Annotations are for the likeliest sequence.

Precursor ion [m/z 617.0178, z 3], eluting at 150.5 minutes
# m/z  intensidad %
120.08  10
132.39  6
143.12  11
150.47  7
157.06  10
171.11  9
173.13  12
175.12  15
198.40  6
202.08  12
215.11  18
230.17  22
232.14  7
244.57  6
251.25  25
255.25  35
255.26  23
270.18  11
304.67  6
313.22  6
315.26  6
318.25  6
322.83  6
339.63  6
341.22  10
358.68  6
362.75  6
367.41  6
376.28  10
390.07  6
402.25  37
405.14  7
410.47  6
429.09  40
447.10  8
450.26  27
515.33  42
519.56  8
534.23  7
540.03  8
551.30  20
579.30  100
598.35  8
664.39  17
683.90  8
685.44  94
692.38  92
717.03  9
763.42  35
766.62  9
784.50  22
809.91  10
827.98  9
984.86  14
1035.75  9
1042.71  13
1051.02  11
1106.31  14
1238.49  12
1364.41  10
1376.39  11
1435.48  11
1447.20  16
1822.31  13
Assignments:
int. GI-CO: 143.12
int. GI: 171.11
y1: 175.12
int. NS: 202.08
y2-NH3: 215.11
whole tag: 230.17
y2: 232.14
int. VGI: 270.18
int. GILG: 341.22
y4: 402.25
b2: 450.26
y5: 515.33
a3: 551.30
b3: 579.30
a4: 664.39
y7: 685.44
b4: 692.38
b5: 763.42
y8: 784.50
Proposed peptide: [TMT6plex]-GYELANSTVGILGLGR - confident, 99%
PTMs: a TMT 6/10/11-plex tag on the N-terminus
Chemical formula: C79[13C]4H138N21[15N]O25
Theoretical neutral mass: 1848.0308 Da
Share of listed intensity explained: 55%
Bonds covered: 10 of 15
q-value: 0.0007
Protein's organism: Cyprinodon variegatus
Neutral mass: 1848.032 Da
Order not fixed by the main ion series: G1-Y2, N6-T8, G10-I11, G13-L14

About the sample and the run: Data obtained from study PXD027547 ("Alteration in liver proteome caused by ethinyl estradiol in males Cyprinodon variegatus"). Derived from Cyprinodon variegatus. The sample: run type: fraction series; material: liver; sex: male; TMT mix: 5 ethinyl estradiol 100 ng/L pools and 5 solvent control (DMSO) pools; time: 7 days exposure. The proteins were cleaved with trypsin. MS instrument: LTQ Orbitrap Elite.